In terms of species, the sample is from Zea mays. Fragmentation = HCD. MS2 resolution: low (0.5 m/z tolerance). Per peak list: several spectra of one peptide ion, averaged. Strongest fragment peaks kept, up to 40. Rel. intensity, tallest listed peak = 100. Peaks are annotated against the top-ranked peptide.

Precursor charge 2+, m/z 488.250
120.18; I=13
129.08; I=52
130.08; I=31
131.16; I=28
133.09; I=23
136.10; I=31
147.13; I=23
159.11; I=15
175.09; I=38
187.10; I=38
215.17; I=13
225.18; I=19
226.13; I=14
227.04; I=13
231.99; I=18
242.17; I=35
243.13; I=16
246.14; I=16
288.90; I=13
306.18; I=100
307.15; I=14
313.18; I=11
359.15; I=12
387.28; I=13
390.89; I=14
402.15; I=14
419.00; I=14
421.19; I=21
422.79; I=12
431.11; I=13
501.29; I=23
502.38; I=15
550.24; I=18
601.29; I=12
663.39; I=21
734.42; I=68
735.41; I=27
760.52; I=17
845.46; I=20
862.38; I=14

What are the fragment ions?
175.09 y1 +R | 306.18 y2 +M | 421.19 y3 +D | 550.24 y4 +E | 663.39 y5 +L | 734.42 y6 +A | 862.38 y7 +Q | 242.17 b2 +IQ | 313.18 b3 +A | 225.18 b2-17 | 735.41 y6 iso1

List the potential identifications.
IQALEDMR, confident, 99%

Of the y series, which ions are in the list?
y1, y2, y3, y4, y5, y6 and y7.